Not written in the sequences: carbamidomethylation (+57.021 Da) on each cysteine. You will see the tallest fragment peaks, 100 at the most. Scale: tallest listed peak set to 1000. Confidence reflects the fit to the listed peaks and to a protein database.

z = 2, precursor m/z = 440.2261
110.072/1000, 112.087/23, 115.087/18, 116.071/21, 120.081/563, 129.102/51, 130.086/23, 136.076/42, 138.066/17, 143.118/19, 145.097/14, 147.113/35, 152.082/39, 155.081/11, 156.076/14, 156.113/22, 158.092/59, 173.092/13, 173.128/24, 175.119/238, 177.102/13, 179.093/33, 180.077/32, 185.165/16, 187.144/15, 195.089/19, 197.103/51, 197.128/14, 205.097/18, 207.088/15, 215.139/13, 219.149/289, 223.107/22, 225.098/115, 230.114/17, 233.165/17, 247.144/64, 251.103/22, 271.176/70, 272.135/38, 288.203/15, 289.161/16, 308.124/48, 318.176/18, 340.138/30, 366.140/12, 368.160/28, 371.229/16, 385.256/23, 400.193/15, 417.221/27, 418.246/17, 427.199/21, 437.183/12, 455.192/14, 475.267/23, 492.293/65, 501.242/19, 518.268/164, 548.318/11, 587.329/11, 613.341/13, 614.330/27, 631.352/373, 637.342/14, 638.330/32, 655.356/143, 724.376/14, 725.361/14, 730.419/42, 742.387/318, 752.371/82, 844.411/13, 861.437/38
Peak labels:
y1 +R: 175.119
y2 +L: 288.203
y4 +GF: 492.293
y5 +Y: 655.356
y6 +S: 742.387
b2 +HS: 225.098
y1-NH3: 158.092
y2-NH3: 271.176
y3-NH3: 418.246
y4-NH3: 475.267
y5-NH3: 638.330
y6-H2O: 724.376
y6-NH3: 725.361
b2-H2O: 207.088
a2: 197.103
int(GF-CO): 177.102
int(GF): 205.097
int(SY-CO): 223.107
int(SY): 251.103
int(SYG): 308.124
int(YGF): 368.160
int(SYGF): 455.192
immonium H: 110.072
immonium R-NH3: 112.087
immonium F: 120.081
immonium Y: 136.076
Plausible peptides:
#1 HSYGFLR, probability 0.99
Formula: C41H58N12O10 | Theoretical neutral mass: 878.4399 Da | Bond coverage: 5 of 6 | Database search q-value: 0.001 | Measured neutral mass: 878.438 Da | Residues whose order the peaks leave open: G4-F5

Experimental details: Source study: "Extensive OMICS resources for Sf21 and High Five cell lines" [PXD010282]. Species in the dataset: Spodoptera frugiperda and Trichoplusia ni. Experimental condition: strain: Sf21; material: cells; extract: tryptic peptides, high pH reversed-phase prefractionated; method: MaxQuant Andromeda peak list, HCD FTMS. The digestion used trypsin. Processing: isotope clusters collapsed and converted to charge 1; other peaks left as measured.